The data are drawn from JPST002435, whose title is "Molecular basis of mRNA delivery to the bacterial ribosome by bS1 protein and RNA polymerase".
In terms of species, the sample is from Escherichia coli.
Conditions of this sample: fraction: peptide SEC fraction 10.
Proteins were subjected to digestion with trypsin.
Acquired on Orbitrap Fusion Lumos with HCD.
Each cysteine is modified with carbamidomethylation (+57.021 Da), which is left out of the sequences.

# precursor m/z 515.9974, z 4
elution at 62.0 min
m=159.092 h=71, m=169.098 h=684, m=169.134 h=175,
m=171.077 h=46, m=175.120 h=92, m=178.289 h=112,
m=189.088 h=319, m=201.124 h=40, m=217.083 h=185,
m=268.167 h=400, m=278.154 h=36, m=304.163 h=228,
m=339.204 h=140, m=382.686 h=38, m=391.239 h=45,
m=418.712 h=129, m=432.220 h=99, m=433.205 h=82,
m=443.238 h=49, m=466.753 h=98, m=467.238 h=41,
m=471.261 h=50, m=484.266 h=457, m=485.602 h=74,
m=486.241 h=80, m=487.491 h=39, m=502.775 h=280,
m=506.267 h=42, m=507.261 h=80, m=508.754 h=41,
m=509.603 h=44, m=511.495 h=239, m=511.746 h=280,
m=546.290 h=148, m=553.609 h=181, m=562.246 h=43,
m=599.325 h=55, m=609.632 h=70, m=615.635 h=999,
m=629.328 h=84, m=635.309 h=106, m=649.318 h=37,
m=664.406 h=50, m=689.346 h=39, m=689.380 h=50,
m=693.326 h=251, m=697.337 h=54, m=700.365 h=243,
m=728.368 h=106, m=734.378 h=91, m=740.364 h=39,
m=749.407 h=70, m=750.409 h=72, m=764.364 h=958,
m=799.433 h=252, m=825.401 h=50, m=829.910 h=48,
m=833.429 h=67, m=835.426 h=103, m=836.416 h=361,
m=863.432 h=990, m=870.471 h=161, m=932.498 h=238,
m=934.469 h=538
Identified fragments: 615.635 is y16(3+), 189.088 is a2, 511.746 is precursor-NH3(4+), 511.495 is precursor-H2O(4+), 217.083 is b2, 553.609 is y15(3+), 635.309 is y5, 835.426 is y7, 734.378 is y6, 159.092 is imm. W, 829.910 is y15(2+), 391.239 is y3, 506.267 is y4, 649.318 is y17(3+), 278.154 is y2
Call: DTWDTHGGKEVTVEDLMK
Chance of being right: 99%
Formula: C88H137N23O32S
Explained intensity: 24%
Cleavages seen: 9 of 17
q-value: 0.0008
Protein's organism: Escherichia coli